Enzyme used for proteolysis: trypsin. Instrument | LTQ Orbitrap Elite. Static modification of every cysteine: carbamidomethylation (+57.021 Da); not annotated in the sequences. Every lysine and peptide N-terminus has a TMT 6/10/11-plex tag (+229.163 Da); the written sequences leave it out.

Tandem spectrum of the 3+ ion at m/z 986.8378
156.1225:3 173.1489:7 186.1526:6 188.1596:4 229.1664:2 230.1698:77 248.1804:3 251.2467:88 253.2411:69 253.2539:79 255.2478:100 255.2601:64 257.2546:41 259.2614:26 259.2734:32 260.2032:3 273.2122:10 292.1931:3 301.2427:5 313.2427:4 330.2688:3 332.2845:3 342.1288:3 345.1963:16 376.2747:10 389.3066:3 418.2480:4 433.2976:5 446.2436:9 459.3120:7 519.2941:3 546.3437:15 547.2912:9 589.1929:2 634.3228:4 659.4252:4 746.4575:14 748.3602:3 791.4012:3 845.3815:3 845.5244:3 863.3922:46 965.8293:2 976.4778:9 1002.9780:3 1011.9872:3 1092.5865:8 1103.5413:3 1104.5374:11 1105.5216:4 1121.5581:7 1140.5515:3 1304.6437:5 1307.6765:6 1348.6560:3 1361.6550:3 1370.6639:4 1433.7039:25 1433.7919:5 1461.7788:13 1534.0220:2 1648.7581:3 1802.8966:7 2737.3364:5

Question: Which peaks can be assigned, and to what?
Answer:
* 376.27 = y1
* 345.20 = b1
* 446.24 = b2
* 547.29 = b3
* 634.32 = b4
* 748.36 = b5
* 863.39 = b6
* 976.48 = b7
* 1104.54 = b8
* 1461.78 = b9
* 1802.90 = b12
* 459.31 = y2-CH4SO
* 546.34 = y3-CH4SO
* 659.43 = y4-CH4SO
* 746.46 = y5-CH4SO
* 845.52 = y6-CH4SO
* 1092.59 = y8-CH4SO
* 1433.70 = y11-CH4SO
* 845.38 = b6-H2O
* 418.25 = a2
* 519.29 = a3
* 1433.79 = a9
* 230.17 = whole tag

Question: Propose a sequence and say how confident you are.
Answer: DTTSNDIQKPEDSCVSLSM(ox)K, high

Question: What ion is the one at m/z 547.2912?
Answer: That's b3 at m/z 547.2912, in other words the first 3 residues (DTT), charge 1+.